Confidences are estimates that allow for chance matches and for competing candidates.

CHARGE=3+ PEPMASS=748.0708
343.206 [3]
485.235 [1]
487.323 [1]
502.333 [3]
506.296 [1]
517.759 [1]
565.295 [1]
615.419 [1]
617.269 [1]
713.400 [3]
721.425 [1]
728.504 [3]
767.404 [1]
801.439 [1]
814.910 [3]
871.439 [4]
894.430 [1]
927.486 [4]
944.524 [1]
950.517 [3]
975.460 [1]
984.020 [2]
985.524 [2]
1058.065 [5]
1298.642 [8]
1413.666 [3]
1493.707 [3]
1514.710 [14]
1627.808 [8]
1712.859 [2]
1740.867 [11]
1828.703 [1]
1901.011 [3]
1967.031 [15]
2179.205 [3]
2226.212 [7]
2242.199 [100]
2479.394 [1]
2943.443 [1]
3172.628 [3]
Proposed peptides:
1. KFLILITDGVAQDDVRDPAR	strong, 90%
Modifications: none
Molecular formula: C99H164N28O31
Calculated monoisotopic mass: 2241.2117 Da
Mass error: -9.4 ppm
Explained intensity: 78%
Cleavages seen: 9 of 19
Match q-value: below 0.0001
Observed mass: 2241.191 Da
Peak assignments:
343.206 [3] <y3>
485.235 [1] <unknown>
487.323 [1] <int. FLIL>
502.333 [3] <b4>
506.296 [1] <unknown>
517.759 [1] <unknown>
565.295 [1] <unknown>
615.419 [1] <b5>
617.269 [1] <unknown>
713.400 [3] <y6>
721.425 [1] <unknown>
728.504 [3] <b6>
767.404 [1] <unknown>
801.439 [1] <unknown>
814.910 [3] <unknown>
871.439 [4] <unknown>
894.430 [1] <unknown>
927.486 [4] <y17++>
944.524 [1] <unknown>
950.517 [3] <b17++>
975.460 [1] <unknown>
984.020 [2] <y18++>
985.524 [2] <unknown>
1058.065 [5] <unknown>
1298.642 [8] <y12>
1413.666 [3] <y13>
1493.707 [3] <unknown>
1514.710 [14] <y14>
1627.808 [8] <y15>
1712.859 [2] <unknown>
1740.867 [11] <y16>
1828.703 [1] <unknown>
1901.011 [3] <unknown>
1967.031 [15] <y18>
2179.205 [3] <unknown>
2226.212 [7] <unknown>
2242.199 [100] <parent>
2479.394 [1] <unknown>
2943.443 [1] <unknown>
3172.628 [3] <unknown>

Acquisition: organism=Homo sapiens. The protease here was trypsin. Acquired on timsTOF Pro 2.